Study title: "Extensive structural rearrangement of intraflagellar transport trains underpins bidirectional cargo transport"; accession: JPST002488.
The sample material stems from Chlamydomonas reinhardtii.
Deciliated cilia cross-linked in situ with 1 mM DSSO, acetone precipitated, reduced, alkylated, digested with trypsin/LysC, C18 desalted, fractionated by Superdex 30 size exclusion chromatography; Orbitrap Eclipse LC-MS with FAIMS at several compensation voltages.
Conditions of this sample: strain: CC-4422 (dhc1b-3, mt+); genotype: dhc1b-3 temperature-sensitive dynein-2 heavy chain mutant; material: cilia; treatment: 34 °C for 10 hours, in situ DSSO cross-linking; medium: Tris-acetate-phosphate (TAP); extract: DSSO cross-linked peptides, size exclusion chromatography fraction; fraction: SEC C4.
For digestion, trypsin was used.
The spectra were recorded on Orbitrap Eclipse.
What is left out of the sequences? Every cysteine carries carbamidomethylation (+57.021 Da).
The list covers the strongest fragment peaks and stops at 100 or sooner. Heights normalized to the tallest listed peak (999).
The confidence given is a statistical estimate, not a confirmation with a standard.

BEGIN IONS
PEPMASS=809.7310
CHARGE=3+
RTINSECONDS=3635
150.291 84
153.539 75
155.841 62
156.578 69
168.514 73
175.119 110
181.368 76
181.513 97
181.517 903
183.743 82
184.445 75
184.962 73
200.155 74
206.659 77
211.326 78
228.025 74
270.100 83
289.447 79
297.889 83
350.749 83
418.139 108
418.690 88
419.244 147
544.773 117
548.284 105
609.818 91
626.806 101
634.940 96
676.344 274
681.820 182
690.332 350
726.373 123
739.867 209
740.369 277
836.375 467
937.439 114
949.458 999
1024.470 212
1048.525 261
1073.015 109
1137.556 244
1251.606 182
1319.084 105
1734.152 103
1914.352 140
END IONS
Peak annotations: {"y1": 175.119, "y3": 419.244, "y4": 548.284, "y5": 676.344, "y6": 836.375, "y6^2": 418.690, "y7": 949.458, "y8": 1048.525, "b7": 937.439, "b8": 1024.470, "b9": 1137.556, "b10": 1251.606, "b11^2": 690.332, "b12^2": 739.867, "b11-17^2": 681.820, "int. CQE": 418.139, "b12^2 13C": 740.369}
Call: YPVRYEESLNQVLCQEMLR
Assignment confidence: very strong, 99%
Chemical formula: C105H167N29O33S2
Calculated monoisotopic mass: 2426.1723 Da
Precursor error: -0.4 ppm
Share of listed intensity explained: 57%
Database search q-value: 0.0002
Protein: AAA+ ATPase domain-containing protein (CHLRE_02g107050v5, A0A2K3E2P7)
Residues: 3932-3950
Order not fixed by the main ion series: Y1-E7, M17-L18